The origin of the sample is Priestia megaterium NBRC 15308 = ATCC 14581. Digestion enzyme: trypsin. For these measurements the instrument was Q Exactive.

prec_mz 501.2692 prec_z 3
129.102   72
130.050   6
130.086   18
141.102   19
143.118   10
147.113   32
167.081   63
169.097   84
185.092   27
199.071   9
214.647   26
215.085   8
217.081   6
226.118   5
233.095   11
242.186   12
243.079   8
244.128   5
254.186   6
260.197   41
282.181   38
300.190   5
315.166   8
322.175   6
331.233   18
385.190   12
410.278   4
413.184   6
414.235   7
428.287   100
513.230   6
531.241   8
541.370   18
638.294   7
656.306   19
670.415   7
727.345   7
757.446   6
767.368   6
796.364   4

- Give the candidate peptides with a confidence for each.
  EMGLKDASELPAIK (confidence 0.99)

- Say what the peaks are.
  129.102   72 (y1-H2O)
130.050   6 (?)
130.086   18 (y1-NH3)
141.102   19 (int PA-CO)
143.118   10 (?)
147.113   32 (y1)
167.081   63 (?)
169.097   84 (int PA)
185.092   27 (?)
199.071   9 (int SE-H2O)
214.647   26 (y4++)
215.085   8 (?)
217.081   6 (int SE)
226.118   5 (?)
233.095   11 (a2)
242.186   12 (y2-H2O)
243.079   8 (b2-H2O)
244.128   5 (int KD)
254.186   6 (?)
260.197   41 (y2)
282.181   38 (int LPA)
300.190   5 (?)
315.166   8 (int KDA)
322.175   6 (?)
331.233   18 (y3)
385.190   12 (?)
410.278   4 (y4-H2O)
413.184   6 (b4-H2O)
414.235   7 (int GLKD)
428.287   100 (y4)
513.230   6 (?)
531.241   8 (?)
541.370   18 (y5)
638.294   7 (?)
656.306   19 (b6-H2O)
670.415   7 (y6)
727.345   7 (b7-H2O)
757.446   6 (y7)
767.368   6 (?)
796.364   4 (?)